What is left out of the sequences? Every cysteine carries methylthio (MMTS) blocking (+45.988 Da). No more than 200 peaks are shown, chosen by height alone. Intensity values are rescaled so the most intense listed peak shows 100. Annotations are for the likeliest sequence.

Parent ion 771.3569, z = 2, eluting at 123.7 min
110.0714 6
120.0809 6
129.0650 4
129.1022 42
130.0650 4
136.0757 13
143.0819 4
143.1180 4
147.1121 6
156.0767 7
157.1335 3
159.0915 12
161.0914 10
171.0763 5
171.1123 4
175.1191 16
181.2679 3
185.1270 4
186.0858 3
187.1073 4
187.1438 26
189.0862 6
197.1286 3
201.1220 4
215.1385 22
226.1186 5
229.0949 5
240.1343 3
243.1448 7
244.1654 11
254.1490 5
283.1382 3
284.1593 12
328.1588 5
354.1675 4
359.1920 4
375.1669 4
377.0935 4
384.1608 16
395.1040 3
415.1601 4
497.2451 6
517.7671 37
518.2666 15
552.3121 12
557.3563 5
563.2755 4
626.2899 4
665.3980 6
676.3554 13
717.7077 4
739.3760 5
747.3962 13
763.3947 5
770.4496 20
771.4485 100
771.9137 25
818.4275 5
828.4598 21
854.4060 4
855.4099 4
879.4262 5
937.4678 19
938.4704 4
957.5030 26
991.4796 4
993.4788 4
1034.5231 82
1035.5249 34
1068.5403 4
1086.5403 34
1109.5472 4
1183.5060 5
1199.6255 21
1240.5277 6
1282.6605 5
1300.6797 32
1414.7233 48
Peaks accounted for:
m/z 156.0767: y1
m/z 384.1608: y5
m/z 497.2451: y6
m/z 626.2899: y7
m/z 739.3760: y8
m/z 937.4678: y10
m/z 1034.5231: y11
m/z 517.7671: y11^2
m/z 1183.5060: y12
m/z 1240.5277: y13
m/z 189.0862: b2
m/z 359.1920: b4
m/z 171.0763: b2-18
m/z 284.1593: b3-18
m/z 161.0914: a2
m/z 110.0714: immonium H
m/z 518.2666: y11^2 M+1
m/z 938.4704: y10 M+1
m/z 1035.5249: y11 M+1
Candidates, best first:
#1 STLGCPPTIEIGGGGH (99%)
Molecular formula: C64H104N18O22S2; Calculated mass: 1540.7014 Da; Precursor error: -1.4 ppm; Share of listed intensity explained: 29%; Observed mass: 1540.699 Da; Order taken from the database: S1-T2, P7-T8

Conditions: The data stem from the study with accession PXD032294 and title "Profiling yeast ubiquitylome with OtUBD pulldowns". The sample under study is from Saccharomyces cerevisiae. The sample: material: whole cell lysate, affinity pulldown eluate; medium: YPD; time: mid-exponential phase. Proteins were proteolysed with trypsin. Note that the instrument was Q Exactive.